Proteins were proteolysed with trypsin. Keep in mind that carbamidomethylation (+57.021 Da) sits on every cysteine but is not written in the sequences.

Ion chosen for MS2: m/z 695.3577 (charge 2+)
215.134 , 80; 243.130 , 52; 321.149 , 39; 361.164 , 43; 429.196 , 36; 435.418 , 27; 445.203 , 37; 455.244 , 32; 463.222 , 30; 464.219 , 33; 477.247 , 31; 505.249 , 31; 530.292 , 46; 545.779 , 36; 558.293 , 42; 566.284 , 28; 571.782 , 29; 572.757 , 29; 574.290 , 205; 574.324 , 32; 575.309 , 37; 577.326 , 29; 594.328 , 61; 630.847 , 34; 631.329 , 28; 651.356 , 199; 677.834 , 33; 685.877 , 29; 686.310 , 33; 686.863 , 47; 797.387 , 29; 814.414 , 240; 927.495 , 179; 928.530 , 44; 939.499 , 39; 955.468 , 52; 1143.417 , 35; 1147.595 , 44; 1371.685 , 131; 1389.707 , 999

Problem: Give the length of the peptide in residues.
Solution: 11 residues long.

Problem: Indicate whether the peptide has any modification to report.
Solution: Negative.

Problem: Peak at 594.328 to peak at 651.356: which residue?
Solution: Difference 57.028, in line with glycine (G) (residue mass 57.021).

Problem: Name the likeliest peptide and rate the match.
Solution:
1. EIGYLYGQYKR	confident, 99%

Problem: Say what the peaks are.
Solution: precursor = 1389.707, y_6 = 814.414, y_9^2 = 574.290, y_5 = 651.356, y_7 = 927.495, a_2 = 215.134, y_4 = 594.328, b_2 = 243.130, y_9 = 1147.595, b_5-18 = 558.293, b_4-18 = 445.203, y_8^2 = 545.779, y_10^2 = 630.847, b_4 = 463.222, y_6-17 = 797.387

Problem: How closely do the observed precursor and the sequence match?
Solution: The calculated m/z comes out at 695.3617, for an error of -5.8 ppm.